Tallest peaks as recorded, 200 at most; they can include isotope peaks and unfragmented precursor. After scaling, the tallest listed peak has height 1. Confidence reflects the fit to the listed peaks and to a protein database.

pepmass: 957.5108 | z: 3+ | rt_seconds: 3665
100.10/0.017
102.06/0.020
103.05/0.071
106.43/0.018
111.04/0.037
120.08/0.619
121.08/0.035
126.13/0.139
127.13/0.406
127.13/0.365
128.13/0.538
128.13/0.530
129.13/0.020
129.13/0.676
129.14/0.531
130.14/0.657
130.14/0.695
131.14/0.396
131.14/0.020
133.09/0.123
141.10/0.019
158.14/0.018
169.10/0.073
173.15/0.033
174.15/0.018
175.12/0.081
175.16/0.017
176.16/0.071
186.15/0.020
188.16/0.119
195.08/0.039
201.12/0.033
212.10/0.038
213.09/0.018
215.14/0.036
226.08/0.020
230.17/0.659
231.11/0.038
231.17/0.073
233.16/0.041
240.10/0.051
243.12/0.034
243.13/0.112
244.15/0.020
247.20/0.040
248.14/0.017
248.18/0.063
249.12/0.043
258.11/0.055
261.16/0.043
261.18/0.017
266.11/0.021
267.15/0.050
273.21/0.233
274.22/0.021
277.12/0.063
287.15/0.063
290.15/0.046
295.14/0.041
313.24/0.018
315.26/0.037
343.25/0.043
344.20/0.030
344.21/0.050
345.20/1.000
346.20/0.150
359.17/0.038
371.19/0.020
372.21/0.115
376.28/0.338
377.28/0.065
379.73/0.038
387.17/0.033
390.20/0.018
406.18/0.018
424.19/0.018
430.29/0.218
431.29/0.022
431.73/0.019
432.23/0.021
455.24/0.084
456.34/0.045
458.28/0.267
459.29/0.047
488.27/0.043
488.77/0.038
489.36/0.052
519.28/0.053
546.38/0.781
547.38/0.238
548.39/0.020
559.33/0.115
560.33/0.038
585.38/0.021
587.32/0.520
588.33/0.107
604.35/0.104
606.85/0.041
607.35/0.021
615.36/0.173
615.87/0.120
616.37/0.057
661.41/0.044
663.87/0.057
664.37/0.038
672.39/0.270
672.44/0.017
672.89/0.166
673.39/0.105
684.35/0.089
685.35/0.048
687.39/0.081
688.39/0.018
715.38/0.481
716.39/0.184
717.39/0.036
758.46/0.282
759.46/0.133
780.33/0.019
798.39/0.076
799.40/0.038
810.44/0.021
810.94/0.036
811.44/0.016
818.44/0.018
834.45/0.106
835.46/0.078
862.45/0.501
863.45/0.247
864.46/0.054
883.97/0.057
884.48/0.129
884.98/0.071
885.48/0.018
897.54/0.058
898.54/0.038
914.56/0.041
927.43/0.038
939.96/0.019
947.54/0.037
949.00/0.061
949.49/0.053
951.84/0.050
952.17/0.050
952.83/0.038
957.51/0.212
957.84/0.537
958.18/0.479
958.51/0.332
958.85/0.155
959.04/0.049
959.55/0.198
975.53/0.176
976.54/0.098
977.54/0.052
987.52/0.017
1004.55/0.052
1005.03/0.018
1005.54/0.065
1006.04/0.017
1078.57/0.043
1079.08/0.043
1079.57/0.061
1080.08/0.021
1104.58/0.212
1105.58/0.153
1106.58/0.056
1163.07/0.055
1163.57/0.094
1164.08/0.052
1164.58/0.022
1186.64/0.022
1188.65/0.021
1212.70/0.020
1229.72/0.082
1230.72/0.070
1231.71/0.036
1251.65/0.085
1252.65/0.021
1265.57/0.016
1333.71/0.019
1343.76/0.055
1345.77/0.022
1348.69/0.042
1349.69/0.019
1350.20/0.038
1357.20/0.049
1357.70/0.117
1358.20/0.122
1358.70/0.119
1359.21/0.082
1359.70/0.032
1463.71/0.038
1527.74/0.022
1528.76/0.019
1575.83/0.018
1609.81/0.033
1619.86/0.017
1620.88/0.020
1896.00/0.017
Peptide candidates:
1. (tmt)-DIEQFIEFFENPAFRPDGLK(tmt), probability 0.99
Chemical formula: C129[13C]8H202N28[15N]2O37
Theoretical neutral mass: 2869.5056 Da
Precursor error: +1.7 ppm
Explained intensity: 81%
Backbone bonds with an ion: 16 of 19
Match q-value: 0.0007
Organism: Mus musculus
Order taken from the database: F9-E10, P12-F14
Peak identities: b1 (345.20), y3 (546.38), reporter ion (130.14), reporter ion (129.13), intact tag (230.17), reporter ion (130.14), F immonium (120.08), reporter ion (128.13), prec^3 isotope (957.84), reporter ion (129.14), reporter ion (128.13), b3 (587.32), b5 (862.45), b4 (715.38), prec^3 2nd isotope (958.18), reporter ion (127.13), reporter ion (131.14), reporter ion (127.13), y1 (376.28), prec^3 3rd isotope (958.51), y5 (758.46), y10^2 (672.39), b2 (458.28), b5 isotope (863.45), y3 isotope (547.38), a2 (430.29), prec^3 (957.51), b7 (1104.58), b4 isotope (716.39), b6 (975.53), y9^2 (615.36), y10^2 isotope (672.89), b7 isotope (1105.58), b1 isotope (346.20), reporter ion (126.13), y5 isotope (759.46), y9^2 isotope (615.87), a3 (559.33), IE internal (243.13), b3 isotope (588.33), a5 (834.45), y10^2 2nd isotope (673.39), b6 isotope (976.54), b17^2 isotope (1163.57), PAFRPD internal (684.35), b8 (1251.65), y9 (1229.72), a4 (687.39), a5 isotope (835.46), intact tag isotope (231.17), PA internal (169.10), y9 isotope (1230.72), y1 isotope (377.28), EF internal (277.12), y16^2 2nd isotope (1079.57), y6-NH3 (897.54), y10-NH3^2 (663.87), y9^2 2nd isotope (616.37), y13^2 (883.97), b7 2nd isotope (1106.58), b17^2 (1163.07), EQ internal (258.11), y10 (1343.76), b5 2nd isotope (864.46), b6 2nd isotope (977.54), b17^2 2nd isotope (1164.08), y2 (489.36), EQ-H2O internal (240.10), prec-NH3^3 isotope (952.17), FF-CO internal (267.15), prec-NH3^3 (951.84), PAFRPD internal isotope (685.35), b2 isotope (459.29), y4 (661.41), y16^2 isotope (1079.08), EF-CO internal (249.12), FI internal (261.16), y16^2 (1078.57), y6 (914.56), FI-CO internal (233.16), y9-NH3^2 (606.85), FF internal (295.14), y6-NH3 isotope (898.54), y10-NH3^2 isotope (664.37), NP internal (212.10), y5^2 (379.73), a3 isotope (560.33), a6 (947.54), y9 2nd isotope (1231.71), y12^2 isotope (810.94), b4 2nd isotope (717.39), IE-CO internal (215.14), F immonium isotope (121.08), b17^2 3rd isotope (1164.58), a2 isotope (431.29), y16^2 3rd isotope (1080.08), y9-NH3^2 isotope (607.35), y12^2 (810.44), b8 isotope (1252.65), reporter ion (129.13), IEQ internal (371.19), E immonium (102.06), y3 2nd isotope (548.39), y9-NH3 (1212.70), reporter ion (131.14), PA-CO internal (141.10), FIE internal (390.20), a4 isotope (688.39), PD internal (213.09), y15^2 (1005.03), EFF internal (424.19), EFF-H2O internal (406.18), y14 (1896.00), y12^2 2nd isotope (811.44)

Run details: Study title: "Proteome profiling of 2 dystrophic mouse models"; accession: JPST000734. Material from Mus musculus was analysed. Experimental condition: strain: C57BL/6 background; material: tibialis anterior muscle; health: mixed: healthy and Duchenne muscular dystrophy models; time: 16 weeks of age; multiplexed genotypes: wild type, mdx, mdx52 (3 mice each); fraction: IEF fraction 25. The peptides result from digestion with trypsin. Mass spectrometer Q Exactive, fragmentation HCD.